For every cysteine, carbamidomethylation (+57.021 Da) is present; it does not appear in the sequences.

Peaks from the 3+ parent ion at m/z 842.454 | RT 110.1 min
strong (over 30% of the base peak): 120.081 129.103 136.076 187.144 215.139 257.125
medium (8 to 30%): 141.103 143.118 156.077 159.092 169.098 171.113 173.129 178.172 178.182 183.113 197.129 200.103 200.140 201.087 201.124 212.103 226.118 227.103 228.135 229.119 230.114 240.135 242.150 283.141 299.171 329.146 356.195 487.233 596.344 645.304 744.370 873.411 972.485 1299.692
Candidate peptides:
* TLVNSVVAQEAVTQIVEVGTMVTH 0.90
PTMs: none
Chemical formula: C109H185N29O37S
Neutral mass: 2524.340 Da
Cleavage: one end was not made by the enzyme
Peak annotations:
187.144,a2
215.139,b2
257.125,y2
156.077,y1
972.485,y9
645.304,y6
744.370,y7
329.146,internal AQE
356.195,y3
873.411,y8
299.171,internal VAQ
197.129,b2-H2O
596.344,b6-H2O
487.233,y4

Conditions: Enzyme: trypsin. The peptide ions were fragmented by HCD; the mass spectrometer was Orbitrap Fusion Lumos.